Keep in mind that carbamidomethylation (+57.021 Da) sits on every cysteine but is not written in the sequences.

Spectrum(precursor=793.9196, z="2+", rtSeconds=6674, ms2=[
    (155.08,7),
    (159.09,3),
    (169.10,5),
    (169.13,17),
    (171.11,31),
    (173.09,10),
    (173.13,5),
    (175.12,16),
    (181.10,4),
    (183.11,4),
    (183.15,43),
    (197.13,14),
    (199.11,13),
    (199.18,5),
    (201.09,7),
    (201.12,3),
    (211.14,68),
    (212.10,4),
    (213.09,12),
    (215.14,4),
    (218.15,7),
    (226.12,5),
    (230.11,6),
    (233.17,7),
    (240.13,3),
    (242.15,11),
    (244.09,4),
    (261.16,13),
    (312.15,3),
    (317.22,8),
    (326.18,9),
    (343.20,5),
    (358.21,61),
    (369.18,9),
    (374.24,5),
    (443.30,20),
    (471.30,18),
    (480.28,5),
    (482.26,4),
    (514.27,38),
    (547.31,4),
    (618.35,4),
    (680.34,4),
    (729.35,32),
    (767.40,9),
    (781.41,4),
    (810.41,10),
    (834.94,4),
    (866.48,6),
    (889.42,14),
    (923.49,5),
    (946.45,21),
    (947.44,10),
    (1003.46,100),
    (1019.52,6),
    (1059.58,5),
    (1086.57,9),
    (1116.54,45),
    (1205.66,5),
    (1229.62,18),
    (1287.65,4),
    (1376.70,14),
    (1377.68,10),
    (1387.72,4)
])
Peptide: PLFLIGGPYDGNPAR
Assignment confidence: 99%
Runners-up: -
Mods: none | Monoisotopic mass: 1585.8253 Da | Matched intensity: 66% | Cleavages seen: 9 of 14 | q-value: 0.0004 | Protein: VOC domain-containing protein (Rmet_4639, Q1LEC5) | Protein positions: 50-64 | Organism: Cupriavidus metallidurans | Measured neutral mass: 1585.825 Da | Residues whose order the peaks leave open: P1-L2, P8-D10, G11-N12, P13-A14
Matched peaks: 155.08 internal-GP, 169.10 internal-PA, 171.11 internal-IG, 175.12 y1, 183.15 a2, 211.14 b2, 212.10 internal-NP, 233.17 internal-LF-CO, 261.16 internal-LF, 326.18 y3-NH3, 343.20 y3, 358.21 b3, 374.24 internal-LFL, 443.30 a4, 471.30 b4, 514.27 y5, 680.34 y13-NH3²⁺, 889.42 y8, 946.45 y9, 1003.46 y10, 1116.54 y11, 1229.62 y12, 1376.70 y13

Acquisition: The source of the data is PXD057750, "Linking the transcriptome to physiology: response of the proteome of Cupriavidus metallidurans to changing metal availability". Sample species: Cupriavidus metallidurans CH34. Conditions of this sample: medium: Tris-buffered mineral salt medium with sodium gluconate. Enzyme: trypsin. Acquisition details: instrument Orbitrap Exploris 480, fragmentation HCD.